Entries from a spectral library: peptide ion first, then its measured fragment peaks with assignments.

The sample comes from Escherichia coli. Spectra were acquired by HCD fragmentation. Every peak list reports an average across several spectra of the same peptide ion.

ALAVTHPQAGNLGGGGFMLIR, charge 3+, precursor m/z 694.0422
[143.1177,2],
[155.0813,5],
[157.1335,16] <a2>,
[169.0972,4],
[175.1189,11] <y1>,
[185.1283,10] <b2>,
[197.1285,2],
[199.1074,5],
[199.1804,4],
[200.1024,2],
[201.1231,2],
[211.1437,2],
[214.1184,10],
[215.1388,2],
[224.1030,6],
[226.1186,2],
[227.1023,17],
[227.1749,2],
[235.1187,58],
[242.1134,12],
[243.1335,2],
[256.1654,4] <b3>,
[269.1063,2],
[288.2027,2] <y2>,
[301.7702,3],
[301.7896,9],
[306.1592,6],
[327.2024,7],
[337.1861,6],
[338.1823,1],
[340.1856,7],
[346.1505,31],
[355.1970,12],
[364.1604,3],
[401.2873,2] <y3>,
[409.2184,1],
[438.1984,1],
[440.2860,3],
[468.2809,6],
[473.2817,2],
[478.2482,2],
[532.3272,3] <y4>,
[539.2529,6],
[544.3209,4],
[556.2612,17],
[557.2635,28],
[561.2868,1],
[587.3194,5] <b12^2>,
[593.2708,17],
[604.3267,4],
[632.2885,1],
[658.2992,7],
[660.3453,5],
[675.3611,9],
[676.3115,100],
[687.3783,2],
[706.3566,23],
[736.4166,2] <y6>,
[746.3966,13],
[793.4390,3] <y7>,
[819.4407,18],
[830.4541,9],
[850.4594,7] <y8>,
[901.5179,2],
[907.4814,20] <y9>,
[919.4378,4],
[929.5198,3],
[930.5168,5],
[932.5234,8],
[948.5001,1] <y19^2>,
[972.5583,2],
[1019.5538,6],
[1060.5542,8] <b11>,
[1173.6320,14] <b12>,
[1487.7806,4] <y15>
Confidence in the match: 0.99